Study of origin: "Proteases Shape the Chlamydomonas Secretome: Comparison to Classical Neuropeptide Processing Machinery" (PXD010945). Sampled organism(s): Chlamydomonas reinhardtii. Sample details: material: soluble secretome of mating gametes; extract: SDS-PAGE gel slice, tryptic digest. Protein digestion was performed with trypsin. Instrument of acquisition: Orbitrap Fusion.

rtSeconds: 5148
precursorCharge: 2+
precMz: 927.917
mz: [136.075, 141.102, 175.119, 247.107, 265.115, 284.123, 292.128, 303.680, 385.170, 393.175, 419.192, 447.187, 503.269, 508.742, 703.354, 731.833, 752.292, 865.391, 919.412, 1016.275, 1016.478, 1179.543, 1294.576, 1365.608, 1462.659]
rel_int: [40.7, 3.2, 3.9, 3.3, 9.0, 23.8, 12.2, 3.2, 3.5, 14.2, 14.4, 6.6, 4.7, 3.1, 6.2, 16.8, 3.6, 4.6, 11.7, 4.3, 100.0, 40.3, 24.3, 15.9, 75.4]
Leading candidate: AGYTPADYPSEAEWAAR
Probability: 0.99
Runners-up: none
Chemical formula: C83H115N21O28
Monoisotopic mass: 1853.8220 Da
Explained intensity: 90%
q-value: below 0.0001
Organism: Chlamydomonas reinhardtii
Order taken from the database: A1-Y3, P9-E11, A12-E13, W14-A16
Ion assignments: y9 (1016.478); y13 (1462.659); imm. Y (136.075); y10 (1179.543); y11 (1294.576); PAD internal (284.123); y13++ (731.833); y12 (1365.608); GYTP internal (419.192); b4 (393.175); b3 (292.128); PADY internal (447.187); y6 (703.354); y4 (503.269); y1 (175.119); TPAD internal (385.170); y9++ (508.742)